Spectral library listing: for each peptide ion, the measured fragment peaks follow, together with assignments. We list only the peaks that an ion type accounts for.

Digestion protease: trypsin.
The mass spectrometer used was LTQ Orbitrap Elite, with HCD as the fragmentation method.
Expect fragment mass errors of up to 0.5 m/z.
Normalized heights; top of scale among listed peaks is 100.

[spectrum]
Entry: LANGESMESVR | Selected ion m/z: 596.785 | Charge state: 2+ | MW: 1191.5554
# M/Z	abundance %	ion
157.1	60	a2
175.1	13	y1
185.2	50	b2
274.2	6	y2
299.2	12	b3
361.2	24	y3
362.2	2	y3 isotope
457.3	3	a5
467.2	3	b5-H2O
468.2	6	b5-NH3
485.2	4	b5
490.3	27	y4
491.3	6	y4 isotope
496.0	15	y9-H2O++
504.9	11	y9++
531.4	12	y10-H2O++
555.3	3	b6-NH3
588.1	24	precursor-H2O++
621.3	31	y5
622.4	7	y5 isotope
690.3	3	y6-H2O
708.4	100	y6
709.4	31	y6 isotope
819.5	4	y7-H2O
837.5	27	y7
838.4	9	y7 isotope
876.4	3	y8-H2O
894.5	68	y8
895.4	26	y8 isotope
991.5	21	y9-NH3
992.4	7	y9-NH3 isotope
1008.5	87	y9
1009.5	44	y9 isotope
1062.5	16	y10-NH3
1063.5	6	y10-NH3 isotope
1079.5	29	y10
1080.5	13	y10 isotope
Estimated confidence: high

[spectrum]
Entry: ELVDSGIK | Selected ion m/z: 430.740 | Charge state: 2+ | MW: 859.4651
# M/Z	abundance %	ion
102.1	6	a1
129.1	24	y1-H2O
147.1	26	y1
215.1	56	a2
225.2	12	b2-H2O
243.2	10	b2
260.1	16	y2 or y5++
309.8	12	y6++
317.2	12	y3
324.2	7	b3-H2O
404.3	54	y4
405.3	7	y4 isotope
439.2	4	b4-H2O
501.3	8	y5-H2O
519.3	100	y5
520.3	21	y5 isotope
618.4	67	y6
619.4	24	y6 isotope
731.4	4	y7
Estimated confidence: high

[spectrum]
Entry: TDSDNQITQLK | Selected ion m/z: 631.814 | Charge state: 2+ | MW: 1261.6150
# M/Z	abundance %	ion
129.1	17	y1-H2O
147.1	14	y1
189.1	23	a2
217.1	35	b2
242.2	6	y2-H2O
260.3	17	y2
304.2	7	b3
370.4	5	y3-H2O
388.3	11	y3
401.3	11	b4-H2O
419.2	5	b4
489.3	44	y4
490.4	10	y4 isotope
515.2	5	b5-H2O
533.2	5	b5
602.4	27	y5
603.3	8	y5 isotope
623.1	100	precursor-H2O++
643.3	4	b6-H2O
644.3	12	b6-NH3
661.3	4	b6
713.5	6	y6-NH3
730.4	10	y6
844.6	17	y7
845.5	4	y7 isotope
959.6	12	y8
1046.6	35	y9
1047.6	16	y9 isotope
1116.6	4	b10
1161.6	4	y10
Estimated confidence: high

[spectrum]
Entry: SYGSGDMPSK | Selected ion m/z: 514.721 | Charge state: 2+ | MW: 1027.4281
# M/Z	abundance %	ion
129.1	10	y1-H2O
136.1	17	immonium Y
147.0	10	y1
223.1	100	a2
251.2	18	b2
308.1	3	b3
331.2	22	y3
377.1	3	b4-H2O
462.2	11	y4
634.2	10	y6
635.3	3	y6 isotope
721.4	9	y7
722.3	5	y7 isotope
760.4	5	y8-H2O
778.4	73	y8
779.3	19	y8 isotope
Estimated confidence: high

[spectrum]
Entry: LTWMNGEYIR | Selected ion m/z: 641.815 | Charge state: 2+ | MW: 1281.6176
# M/Z	abundance %	ion
136.0	39	immonium Y
159.1	85	immonium W
175.1	16	y1
187.1	36	a2
215.2	31	b2
288.1	23	y2
383.2	31	b3-H2O
401.2	12	b3
433.3	11	y3-H2O
451.3	18	y3
534.8	25	y8++
632.8	10	precursor-H2O++
637.3	43	y5
638.2	13	y5 isotope
734.3	10	y6-NH3
751.4	100	y6
752.5	41	y6 isotope
865.5	10	y7-NH3
882.5	91	y7
883.5	30	y7 isotope
1051.5	12	y8-NH3
1068.5	99	y8
1069.5	35	y8 isotope
1169.6	13	y9
Estimated confidence: high

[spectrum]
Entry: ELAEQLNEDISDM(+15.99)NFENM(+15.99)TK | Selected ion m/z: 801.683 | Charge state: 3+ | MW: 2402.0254
# M/Z	abundance %	ion
215.1	100	a2
243.1	66	b2
248.2	41	y2
314.1	26	b3
395.3	24	y3
425.2	35	b4-H2O
443.2	29	b4
509.2	82	y4
571.2	46	b5
621.3	21	y5-NH3
625.0	30	y10++
638.3	97	y5
666.4	49	b6-H2O
684.3	39	b6
780.4	27	b7-H2O
785.4	65	y6
786.4	27	y6 isotope
798.4	21	b7
882.4	28	y7-NH3
899.5	62	y7
900.4	34	y7 isotope
917.2	22	y15++
927.5	22	b8
1024.5	21	b9-H2O
1025.5	25	b9-NH3
1042.6	56	b9
1043.5	47	b9 isotope
1046.4	33	y8
1047.5	26	y8 isotope
1161.6	44	y9
1248.6	76	y10
1249.6	65	y10 isotope
Estimated confidence: high